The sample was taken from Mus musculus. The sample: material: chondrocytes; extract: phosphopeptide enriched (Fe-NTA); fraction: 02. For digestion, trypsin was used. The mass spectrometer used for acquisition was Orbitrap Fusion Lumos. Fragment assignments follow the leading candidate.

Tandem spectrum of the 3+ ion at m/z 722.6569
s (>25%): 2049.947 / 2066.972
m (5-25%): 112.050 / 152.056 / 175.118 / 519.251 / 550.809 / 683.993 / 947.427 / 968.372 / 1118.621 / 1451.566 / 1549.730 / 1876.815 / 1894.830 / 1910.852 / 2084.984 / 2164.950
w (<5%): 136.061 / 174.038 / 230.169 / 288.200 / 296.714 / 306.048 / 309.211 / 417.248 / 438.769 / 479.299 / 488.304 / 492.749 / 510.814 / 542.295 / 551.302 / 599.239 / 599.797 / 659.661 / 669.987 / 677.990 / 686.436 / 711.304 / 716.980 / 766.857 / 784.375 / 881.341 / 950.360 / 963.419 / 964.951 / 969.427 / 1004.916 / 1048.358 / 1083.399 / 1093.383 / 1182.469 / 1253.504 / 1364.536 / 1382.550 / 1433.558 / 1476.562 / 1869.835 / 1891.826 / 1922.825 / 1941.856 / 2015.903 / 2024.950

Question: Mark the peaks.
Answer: y8 at 968.372, y4 at 519.251, b7-H3PO4++ at 550.809, b11-H3PO4 at 1549.730, y1 at 175.118, b14-H3PO4++ at 947.427, y13-H3PO4 at 1451.566, b3-H3PO4 at 686.436, y9 at 1083.399, b2++ at 309.211, b7++ at 599.797, y8-H2O at 950.360, y11 at 1253.504, y12 at 1382.550, y7 at 881.341, y12-H2O at 1364.536, y10 at 1182.469, b5++ at 492.749, p-NH3+++ at 716.980

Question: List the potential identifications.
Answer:
1) (tmtpro)-RRS(ph)EAVDSC(cam)SDSQER, 99%

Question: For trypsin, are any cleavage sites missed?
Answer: The sequence shows 2: after R1 and R2.

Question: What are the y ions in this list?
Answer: y1, y4, y7, y8, y9, y10, y11 and y12.

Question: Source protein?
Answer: Telomere-associated protein RIF1 (Rif1, Q6PR54), residues 1405 to 1419.

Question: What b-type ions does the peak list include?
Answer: b2, b5 and b7.